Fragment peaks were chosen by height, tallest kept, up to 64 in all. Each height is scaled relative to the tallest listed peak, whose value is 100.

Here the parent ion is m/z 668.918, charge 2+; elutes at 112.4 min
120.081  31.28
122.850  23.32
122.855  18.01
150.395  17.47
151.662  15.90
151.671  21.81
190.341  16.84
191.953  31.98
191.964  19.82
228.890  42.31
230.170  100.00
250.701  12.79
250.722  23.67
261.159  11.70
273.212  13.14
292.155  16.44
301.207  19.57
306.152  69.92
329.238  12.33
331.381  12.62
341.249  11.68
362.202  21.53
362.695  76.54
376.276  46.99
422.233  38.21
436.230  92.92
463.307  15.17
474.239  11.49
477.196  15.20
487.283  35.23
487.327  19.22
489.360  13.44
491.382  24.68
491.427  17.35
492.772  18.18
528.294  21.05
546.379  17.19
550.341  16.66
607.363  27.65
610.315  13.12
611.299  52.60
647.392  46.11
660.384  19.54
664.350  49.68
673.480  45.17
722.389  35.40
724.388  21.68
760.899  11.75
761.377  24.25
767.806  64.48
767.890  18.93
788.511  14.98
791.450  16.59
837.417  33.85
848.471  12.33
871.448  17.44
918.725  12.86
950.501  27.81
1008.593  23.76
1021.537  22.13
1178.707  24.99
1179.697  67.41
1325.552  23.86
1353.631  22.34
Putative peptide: [TMT6plex]-ATFDLAIK[TMT6plex]
Estimated probability: 0.90
Mods: a TMT 6/10/11-plex tag on the N-terminus and a TMT 6/10/11-plex tag on K8 | Cleavages seen: 5 of 7 | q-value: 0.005 | Order taken from the database: T2-F3, L5-A6
Assignments: 120.081 is immonium F | 230.170 is whole tag | 273.212 is a(1) | 301.207 is b(1) | 376.276 is y(1) | 489.360 is y(2) | 664.350 is b(4) | 673.480 is y(4) | 788.511 is y(5) | 848.471 is b(6)

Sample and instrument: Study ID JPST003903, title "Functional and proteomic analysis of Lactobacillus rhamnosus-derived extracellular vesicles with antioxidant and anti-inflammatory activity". Biological source: Lacticaseibacillus rhamnosus. Vesicles lysed in 8 M urea, reduced with DTT, alkylated with iodoacetamide, trypsin digested, C18 desalted, TMT 6-plex labelled and pooled; nano-LC on PepMap C18 50 cm, 180 min gradient, Orbitrap Exploris 480. Conditions of this sample: strain: BS-Pro-8 (KCTC 15876BP); material: bacterial vesicles (extracellular vesicles and cell-derived vesicles, pooled); method: TMT 6-plex, nano-LC C18, Orbitrap Exploris 480; tmt channels: extracellular vesicles and cell-derived vesicles. Proteolytic enzyme: trypsin. Fragmented using HCD.